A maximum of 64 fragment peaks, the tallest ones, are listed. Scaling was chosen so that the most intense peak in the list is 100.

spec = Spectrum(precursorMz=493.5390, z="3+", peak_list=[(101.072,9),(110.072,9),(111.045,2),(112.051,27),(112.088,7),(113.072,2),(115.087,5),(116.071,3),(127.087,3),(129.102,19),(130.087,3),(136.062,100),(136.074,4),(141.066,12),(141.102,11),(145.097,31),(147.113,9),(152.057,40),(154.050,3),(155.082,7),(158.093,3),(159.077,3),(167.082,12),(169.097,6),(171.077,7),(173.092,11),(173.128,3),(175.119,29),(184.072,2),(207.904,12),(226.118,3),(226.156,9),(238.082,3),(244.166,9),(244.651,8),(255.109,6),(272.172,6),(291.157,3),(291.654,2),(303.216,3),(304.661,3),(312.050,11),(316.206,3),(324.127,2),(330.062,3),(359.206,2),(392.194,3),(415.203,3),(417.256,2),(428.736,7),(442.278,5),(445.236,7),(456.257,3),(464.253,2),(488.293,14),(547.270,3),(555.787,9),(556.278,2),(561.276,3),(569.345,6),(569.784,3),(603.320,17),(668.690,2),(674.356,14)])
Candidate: TAS[Phospho]NAS[Phospho]LADANKR
Match confidence: 0.70
Close rivals: T[Phospho]ASNAS[Phospho]LADANKR (0.25)
Positional isomers that this scan does not fully resolve.
Source protein: Translation initiation factor eIF4E3 (NCU09546, Q7S2B5)
Precursor neutral mass: 1477.595 Da
Peak labels (first sequence): 145.10 a2, 175.12 y1, 603.32 y5, 488.29 y4, 674.36 y6, 173.09 b2, 244.65 y4++, 112.09 immonium R-NH3, 155.08 b2-H2O, 428.74 y8-H3PO4++, 303.22 y2, 158.09 y1-NH3, 464.25 y9-H3PO4++, 417.26 y3

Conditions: This one is from Neurospora crassa. Peptides were produced with trypsin as the protease. Data were collected on Q Exactive.